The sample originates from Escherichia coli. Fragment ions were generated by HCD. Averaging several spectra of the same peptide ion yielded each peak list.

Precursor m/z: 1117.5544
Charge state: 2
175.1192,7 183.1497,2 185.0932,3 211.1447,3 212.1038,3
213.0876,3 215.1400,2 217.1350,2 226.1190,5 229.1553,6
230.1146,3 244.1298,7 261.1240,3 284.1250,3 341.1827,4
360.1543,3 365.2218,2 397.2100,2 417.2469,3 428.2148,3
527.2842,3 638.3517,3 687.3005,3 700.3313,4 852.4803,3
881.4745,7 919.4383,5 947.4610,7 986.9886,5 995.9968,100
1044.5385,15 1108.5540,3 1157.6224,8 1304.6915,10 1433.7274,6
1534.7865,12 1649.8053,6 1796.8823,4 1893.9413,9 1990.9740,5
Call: KDPPFDTEFIYSTYILER
Confidence: secure
Formula: C105H152N22O32
Calculated mass: 2233.0943 Da
Bonds covered: 12 of 17
Order not fixed by the main ion series: K1-D2, S12-I15, L16-E17
Assigned peaks: 175.1192 y(1), 185.0932 internal-DP-CO, 213.0876 internal-DP, 226.1190 b(2)-H2O, 244.1298 b(2), 341.1827 b(3), 360.1543 internal-PFD, 417.2469 y(3), 687.3005 internal-PPFDTE, 700.3313 b(6), 881.4745 y(7), 947.4610 y(15)++, 986.9886 y(16)-H2O++, 995.9968 y(16)++, 1044.5385 y(8), 1108.5540 precursor-H2O++, 1157.6224 y(9), 1304.6915 y(10), 1433.7274 y(11), 1534.7865 y(12), 1649.8053 y(13), 1796.8823 y(14), 1893.9413 y(15), 1990.9740 y(16)